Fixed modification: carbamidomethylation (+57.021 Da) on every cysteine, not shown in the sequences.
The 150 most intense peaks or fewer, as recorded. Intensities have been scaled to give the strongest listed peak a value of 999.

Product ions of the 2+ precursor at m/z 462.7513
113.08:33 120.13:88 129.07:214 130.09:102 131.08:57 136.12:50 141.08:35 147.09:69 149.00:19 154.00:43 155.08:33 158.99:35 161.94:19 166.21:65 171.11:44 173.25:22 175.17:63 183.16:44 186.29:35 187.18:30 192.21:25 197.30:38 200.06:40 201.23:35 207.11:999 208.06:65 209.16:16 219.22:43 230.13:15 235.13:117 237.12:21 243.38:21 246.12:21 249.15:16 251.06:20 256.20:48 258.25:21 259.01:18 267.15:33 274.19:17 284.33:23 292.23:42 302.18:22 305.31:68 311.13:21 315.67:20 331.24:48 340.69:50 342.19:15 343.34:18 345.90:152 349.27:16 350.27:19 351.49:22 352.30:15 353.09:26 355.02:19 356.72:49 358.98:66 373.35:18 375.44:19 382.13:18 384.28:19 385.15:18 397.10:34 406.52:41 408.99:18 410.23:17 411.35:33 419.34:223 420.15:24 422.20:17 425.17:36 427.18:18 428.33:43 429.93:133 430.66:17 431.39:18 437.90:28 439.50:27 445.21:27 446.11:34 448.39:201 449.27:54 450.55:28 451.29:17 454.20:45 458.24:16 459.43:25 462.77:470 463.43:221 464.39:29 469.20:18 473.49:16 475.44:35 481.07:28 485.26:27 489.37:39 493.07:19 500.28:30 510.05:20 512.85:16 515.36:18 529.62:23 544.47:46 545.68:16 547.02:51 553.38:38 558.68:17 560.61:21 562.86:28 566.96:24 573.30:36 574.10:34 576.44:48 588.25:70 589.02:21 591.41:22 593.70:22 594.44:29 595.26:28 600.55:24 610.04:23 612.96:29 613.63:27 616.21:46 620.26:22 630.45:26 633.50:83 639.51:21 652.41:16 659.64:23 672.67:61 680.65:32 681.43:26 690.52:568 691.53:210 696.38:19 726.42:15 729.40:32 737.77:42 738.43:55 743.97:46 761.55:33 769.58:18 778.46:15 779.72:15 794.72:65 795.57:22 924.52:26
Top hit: SFGGKPGFK
Assignment confidence: near certain, 99%
Lower-ranked matches: none close
Monoisotopic mass: 923.4865 Da
Precursor error: +1.7 ppm
Explained intensity: 39%
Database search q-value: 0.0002
Taxon: Methylorubrum extorquens
Neutral mass: 923.488 Da
Annotated peaks:
mz,ion
120.13,immonium F
129.07,y1-18
207.11,a2
235.13,b2
292.23,b3
331.24,b4-18
345.90,y7^2
419.34,y8^2
448.39,y4
449.27,y4 13C
576.44,y5
633.50,y6
690.52,y7
691.53,y7 13C

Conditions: Derived from Methylorubrum extorquens PA1. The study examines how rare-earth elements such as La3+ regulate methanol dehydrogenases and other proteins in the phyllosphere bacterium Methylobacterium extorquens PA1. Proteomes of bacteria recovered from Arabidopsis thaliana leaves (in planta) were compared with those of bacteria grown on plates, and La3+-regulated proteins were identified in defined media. Sample details: strain: PA1; material: bacterial cells. The digesting enzyme was trypsin. The instrument in this experiment was Orbitrap Fusion; ions were fragmented by HCD. The fragment scans are low resolution (about ±0.5 m/z).